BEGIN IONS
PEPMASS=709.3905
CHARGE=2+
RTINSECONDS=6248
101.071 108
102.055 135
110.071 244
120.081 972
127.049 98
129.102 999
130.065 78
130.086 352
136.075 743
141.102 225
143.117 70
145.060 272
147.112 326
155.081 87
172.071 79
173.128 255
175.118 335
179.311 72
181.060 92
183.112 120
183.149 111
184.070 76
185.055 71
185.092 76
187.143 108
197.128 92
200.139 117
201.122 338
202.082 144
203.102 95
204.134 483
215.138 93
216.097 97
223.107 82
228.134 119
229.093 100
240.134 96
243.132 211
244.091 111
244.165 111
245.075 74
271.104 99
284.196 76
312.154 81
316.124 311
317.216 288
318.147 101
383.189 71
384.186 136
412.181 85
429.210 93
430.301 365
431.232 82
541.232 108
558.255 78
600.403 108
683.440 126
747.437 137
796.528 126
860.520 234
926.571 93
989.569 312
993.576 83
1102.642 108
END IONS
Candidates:
1. SGGNLEIM[Oxidation]GLLLGK (99%)
Mods: oxidation on M8
Formula: C61H108N16O20S
Calculated monoisotopic mass: 1416.7647 Da
Matched intensity: 49%
Bonds covered: 11 of 13
Measured neutral mass: 1416.766 Da
Residues whose order the peaks leave open: S1-G2, G9-L10
Fragment ions: 102.055 -> E immonium, 127.049 -> b2-H2O, 129.102 -> y1-H2O, 130.086 -> y1-NH3, 145.060 -> b2, 147.112 -> y1, 184.070 -> b3-H2O, 202.082 -> b3, 204.134 -> y2, 229.093 -> GGN internal, 284.196 -> GLL internal, 316.124 -> b4, 317.216 -> y3, 318.147 -> IM[Oxidation]G internal, 412.181 -> b5-NH3, 429.210 -> b5, 430.301 -> y4, 431.232 -> IM[Oxidation]GL internal, 541.232 -> b6-NH3, 558.255 -> b6, 600.403 -> y6, 683.440 -> y7-CH4SO, 747.437 -> y7, 796.528 -> y8-CH4SO, 860.520 -> y8, 989.569 -> y9, 1102.642 -> y10

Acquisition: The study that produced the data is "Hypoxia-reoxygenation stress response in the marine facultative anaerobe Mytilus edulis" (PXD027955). Taxon: Mytilus edulis. Sample details: material: digestive gland mitochondria; extract: phosphoprotein enrichment; treatment: normoxic control. Cleaved with trypsin. Mass spectrometer used: Q Exactive.